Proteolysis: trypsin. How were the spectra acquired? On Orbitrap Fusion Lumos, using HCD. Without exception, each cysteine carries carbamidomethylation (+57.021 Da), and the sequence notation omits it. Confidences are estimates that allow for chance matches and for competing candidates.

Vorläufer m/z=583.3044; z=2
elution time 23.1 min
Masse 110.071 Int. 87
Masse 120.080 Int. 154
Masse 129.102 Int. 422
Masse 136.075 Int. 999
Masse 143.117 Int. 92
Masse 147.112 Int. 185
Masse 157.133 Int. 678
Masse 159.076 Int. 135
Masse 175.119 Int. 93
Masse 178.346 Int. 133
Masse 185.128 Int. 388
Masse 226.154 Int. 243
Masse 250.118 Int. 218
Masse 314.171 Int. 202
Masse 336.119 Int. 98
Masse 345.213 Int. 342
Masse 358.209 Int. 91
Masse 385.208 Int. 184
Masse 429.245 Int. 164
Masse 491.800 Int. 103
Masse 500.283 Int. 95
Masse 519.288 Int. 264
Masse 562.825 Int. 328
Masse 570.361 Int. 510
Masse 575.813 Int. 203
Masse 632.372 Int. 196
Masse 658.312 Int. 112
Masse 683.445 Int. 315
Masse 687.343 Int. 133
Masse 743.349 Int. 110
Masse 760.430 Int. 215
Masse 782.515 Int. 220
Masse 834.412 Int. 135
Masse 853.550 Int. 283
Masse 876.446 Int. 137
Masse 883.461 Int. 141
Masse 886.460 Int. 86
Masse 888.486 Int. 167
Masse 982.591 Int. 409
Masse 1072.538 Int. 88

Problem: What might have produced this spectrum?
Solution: NYQQISLSGR, very high, 99%

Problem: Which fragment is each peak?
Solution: 136.075 [immonium Y] | 519.288 [y5] | 250.118 [a2] | 760.430 [y7] | 632.372 [y6] | 888.486 [y8] | 175.119 [y1]
Likely interfering peptide: AIEAVLPKPTK (2+, m/z 583.86): 147.112 [y1] | 185.128 [b2] | 314.171 [b3] | 345.213 [y3] | 385.208 [b4] | 570.361 [y5] | 683.445 [y6] | 782.515 [y7] | 853.550 [y8] | 982.591 [y9]